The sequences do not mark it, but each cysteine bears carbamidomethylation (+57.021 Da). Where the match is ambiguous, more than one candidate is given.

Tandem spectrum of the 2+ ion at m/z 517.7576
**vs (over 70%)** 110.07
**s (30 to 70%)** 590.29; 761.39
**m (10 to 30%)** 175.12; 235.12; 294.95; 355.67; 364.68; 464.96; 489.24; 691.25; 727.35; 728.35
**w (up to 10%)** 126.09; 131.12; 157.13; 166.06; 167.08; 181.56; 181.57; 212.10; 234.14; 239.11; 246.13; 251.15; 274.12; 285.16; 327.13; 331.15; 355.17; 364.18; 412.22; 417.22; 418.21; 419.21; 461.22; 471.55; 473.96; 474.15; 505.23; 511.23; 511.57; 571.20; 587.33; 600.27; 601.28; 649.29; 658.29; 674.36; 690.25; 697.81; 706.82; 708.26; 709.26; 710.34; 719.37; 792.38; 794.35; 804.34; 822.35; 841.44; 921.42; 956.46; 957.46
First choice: LCSSK(ac)QNR, confident, 99%
Calculated monoisotopic mass: 1033.4975 Da; Error: +3.1 ppm; Explained intensity: 16%; From protein: E3 ubiquitin-protein ligase TOM1 (TOM1, Q03280); Position in protein: 2486-2493; Species: Saccharomyces cerevisiae; Neutral mass: 1033.501 Da; Order not fixed by the main ion series: Q6-N7
Interpreted peaks: 126.09 imm. K(ac)-NH3, 175.12 y1, 246.13 a2, 274.12 b2, 417.22 y3, 461.22 y7++, 587.33 y4, 674.36 y5, 761.39 y6, 921.42 y7
Probable second peptide in the scan: HPNDEDIHTANER [z=3] - 235.12 b2, 418.21 y3, 489.24 y4, 590.29 y5, 708.26 b6, 727.35 y6

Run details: The analysed material came from Saccharomyces cerevisiae. Recorded for this sample: material: cells; medium: medium lacking leucine and uracil. Protein cleavage by trypsin. Spectra were recorded on Orbitrap Eclipse using HCD fragmentation.